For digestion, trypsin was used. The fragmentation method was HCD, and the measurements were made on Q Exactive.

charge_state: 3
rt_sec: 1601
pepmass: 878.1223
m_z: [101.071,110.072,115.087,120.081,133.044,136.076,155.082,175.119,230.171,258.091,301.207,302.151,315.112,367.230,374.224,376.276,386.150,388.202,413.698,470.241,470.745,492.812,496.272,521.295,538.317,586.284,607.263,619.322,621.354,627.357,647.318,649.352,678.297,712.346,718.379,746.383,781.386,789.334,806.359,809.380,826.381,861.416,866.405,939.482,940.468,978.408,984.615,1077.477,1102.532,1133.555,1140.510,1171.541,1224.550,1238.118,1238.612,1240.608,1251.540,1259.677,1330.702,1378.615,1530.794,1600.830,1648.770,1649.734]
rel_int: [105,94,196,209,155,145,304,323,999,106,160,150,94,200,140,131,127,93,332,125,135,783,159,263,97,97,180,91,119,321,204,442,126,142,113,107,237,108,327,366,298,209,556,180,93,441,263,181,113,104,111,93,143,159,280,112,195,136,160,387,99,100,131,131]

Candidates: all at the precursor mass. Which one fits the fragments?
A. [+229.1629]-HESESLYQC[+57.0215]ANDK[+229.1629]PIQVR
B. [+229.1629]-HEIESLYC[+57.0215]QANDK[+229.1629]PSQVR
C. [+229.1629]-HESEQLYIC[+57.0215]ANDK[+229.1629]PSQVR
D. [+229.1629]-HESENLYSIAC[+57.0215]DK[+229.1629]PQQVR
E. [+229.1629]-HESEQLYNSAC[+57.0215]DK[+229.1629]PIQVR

Best fit: D

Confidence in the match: 99%
Peak labels:
- 101.071: imm(Q)
- 110.072: imm(H)
- 133.044: imm(C(cam))
- 136.076: imm(Y)
- 175.119: y(1)
- 230.171: intact tag
- 367.230: b(1)
- 413.698: b(5) 2+
- 470.241: b(6) 2+
- 470.745: b(6) 2+ 13C
- 492.812: y(6) 2+
- 496.272: b(2)
- 586.284: b(8)-H2O 2+
- 627.357: y(5)
- 712.346: b(4)
- 826.381: b(5)
- 939.482: b(6)
- 984.615: y(6)
- 1102.532: b(7)
- 1259.677: y(8)
- 1330.702: y(9)
Further peaks fit a co-eluting peptide: [+229.1629]-GSFQC[+57.0215]GPC[+57.0215]QPGFVGDQASGC[+57.0215]QR [z=3] - b(2) 374.224, b(3) 521.295, y(5) 607.263, b(4) 649.352, y(6) 678.297, y(7) 806.359, b(5) 809.380, b(6) 866.405, y(9) 978.408, y(10) 1077.477, y(11) 1224.550, b(9) 1251.540, y(13) 1378.615